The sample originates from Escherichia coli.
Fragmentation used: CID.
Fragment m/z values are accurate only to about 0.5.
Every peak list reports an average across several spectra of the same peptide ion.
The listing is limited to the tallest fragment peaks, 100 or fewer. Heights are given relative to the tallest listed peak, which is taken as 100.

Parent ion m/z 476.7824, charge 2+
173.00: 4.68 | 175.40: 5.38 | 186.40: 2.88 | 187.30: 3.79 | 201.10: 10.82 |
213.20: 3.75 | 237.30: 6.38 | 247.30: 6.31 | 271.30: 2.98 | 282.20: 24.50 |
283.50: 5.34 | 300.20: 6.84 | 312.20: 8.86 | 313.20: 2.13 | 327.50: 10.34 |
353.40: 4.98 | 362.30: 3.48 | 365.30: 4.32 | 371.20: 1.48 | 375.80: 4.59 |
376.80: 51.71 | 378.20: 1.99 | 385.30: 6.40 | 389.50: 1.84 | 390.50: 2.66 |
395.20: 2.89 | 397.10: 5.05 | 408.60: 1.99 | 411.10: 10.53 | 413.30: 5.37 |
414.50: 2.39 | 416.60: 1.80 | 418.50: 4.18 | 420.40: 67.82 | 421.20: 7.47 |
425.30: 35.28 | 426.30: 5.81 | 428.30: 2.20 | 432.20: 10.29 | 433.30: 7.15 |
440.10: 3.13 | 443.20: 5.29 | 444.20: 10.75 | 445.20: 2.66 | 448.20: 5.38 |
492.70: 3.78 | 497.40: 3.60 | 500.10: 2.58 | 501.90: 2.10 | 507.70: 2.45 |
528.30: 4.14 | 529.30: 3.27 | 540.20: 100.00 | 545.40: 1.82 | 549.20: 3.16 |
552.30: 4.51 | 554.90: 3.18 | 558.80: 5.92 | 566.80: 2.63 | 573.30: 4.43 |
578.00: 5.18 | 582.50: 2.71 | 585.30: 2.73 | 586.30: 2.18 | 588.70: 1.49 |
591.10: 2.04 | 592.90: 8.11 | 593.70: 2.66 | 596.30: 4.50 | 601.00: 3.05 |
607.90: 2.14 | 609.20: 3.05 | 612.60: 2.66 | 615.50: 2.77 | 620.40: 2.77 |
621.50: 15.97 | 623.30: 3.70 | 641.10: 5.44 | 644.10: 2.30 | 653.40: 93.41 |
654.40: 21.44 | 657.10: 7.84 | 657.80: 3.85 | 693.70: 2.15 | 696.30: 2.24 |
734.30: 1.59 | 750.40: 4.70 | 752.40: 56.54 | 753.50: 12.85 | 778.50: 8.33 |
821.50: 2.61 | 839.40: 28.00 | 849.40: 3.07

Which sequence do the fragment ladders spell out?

The precursor, m/z 476.7824 with charge state 2+, has neutral mass 951.550 Da.

Start at 19.018 (water plus a proton) and follow the y series from the C-terminus:
y2 312.20: +293.18 = a gap (could be H + R, in either order)
y3 425.30: +113.10 = L/I
y4 540.20: +114.90 = D
y5 653.40: +113.20 = L/I
y6 752.40: +99.00 = V
y7 839.40: +87.00 = S
Interval from the last y ion to the full peptide (MH+): 113.16 = L/I

b ladder, starting at 1.007 for a proton, read from the N-terminus:
b2 201.10: +200.09 = a gap (could be A + E, or C + P, or L/I + S, or T + V, in either order)
b3 300.20: +99.10 = V
b4 413.30: +113.10 = L/I
b5 528.30: +115.00 = D
b7 778.50: +250.20 = a gap (could be C + F, or C + M(+15.99), or H + L/I, or S + Y, in either order)
Subtract the last b ion from the whole peptide (MH+, less water): 156.05 = R

Given the precursor mass, the b ion at 778.50 and the y ion at 312.20 break bonds that are 137.14 apart: H

The match is ISVIDLHR (calculated mass 951.550 Da). The steps do not tell L from I, so the letters chosen there are not shown by the ladders.

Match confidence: 99%
Peak assignments: 540.20 [y4]; 653.40 [y5]; 420.40 [y7²⁺]; 752.40 [y6]; 376.80 [y6²⁺]; 425.30 [y3]; 839.40 [y7]; 282.20 [b3-H2O]; 654.40 [y5 iso1]; 753.50 [y6 iso1]; 201.10 [b2]; 327.50 [y5²⁺]; 312.20 [y2]; 778.50 [b7]; 300.20 [b3]; 426.30 [y3 iso1]; 413.30 [b4]; 528.30 [b5]; 821.50 [y7-H2O]